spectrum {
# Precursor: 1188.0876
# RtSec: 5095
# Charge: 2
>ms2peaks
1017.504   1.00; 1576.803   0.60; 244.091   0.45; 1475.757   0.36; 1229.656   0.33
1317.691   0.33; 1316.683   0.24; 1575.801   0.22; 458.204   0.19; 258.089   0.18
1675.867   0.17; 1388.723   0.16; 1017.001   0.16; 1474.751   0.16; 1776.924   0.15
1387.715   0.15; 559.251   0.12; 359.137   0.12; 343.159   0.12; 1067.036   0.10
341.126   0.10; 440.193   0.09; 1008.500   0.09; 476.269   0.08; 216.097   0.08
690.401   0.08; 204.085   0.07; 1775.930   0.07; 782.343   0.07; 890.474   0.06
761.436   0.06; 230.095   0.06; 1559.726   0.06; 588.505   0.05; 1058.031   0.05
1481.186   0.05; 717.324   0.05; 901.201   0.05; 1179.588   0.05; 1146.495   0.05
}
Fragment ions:
- 216.097: a2
- 244.091: b2
- 341.126: internal-PC[+57.0215]T-H2O
- 343.159: b3
- 359.137: internal-PC[+57.0215]T
- 458.204: internal-VPC[+57.0215]T
- 476.269: y4
- 559.251: internal-PC[+57.0215]TVT
- 690.401: y6
- 761.436: y7
- 782.343: b7-H2O
- 890.474: y8
- 1017.001: y19++
- 1058.031: y20-NH3++
- 1146.495: b11
- 1229.656: y11
- 1316.683: y12
- 1317.691: y12 isotope
- 1387.715: y13
- 1388.723: y13 isotope
- 1474.751: y14
- 1575.801: y15
- 1775.930: y17
Leading candidate: [+57.0215]-GEVPC[+57.0215]TVTSASPLEEATLSELK (toss-up, 60%) / GE[+57.0215]VPC[+57.0215]TVTSASPLEEATLSELK (long shot, 10%)
Neutral mass: 2374.161 Da

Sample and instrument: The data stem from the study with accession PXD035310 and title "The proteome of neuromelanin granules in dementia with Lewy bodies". Taxon: Homo sapiens. Proteolytic enzyme: trypsin. The measurements used Orbitrap Fusion Lumos as the mass spectrometer and HCD for fragmentation.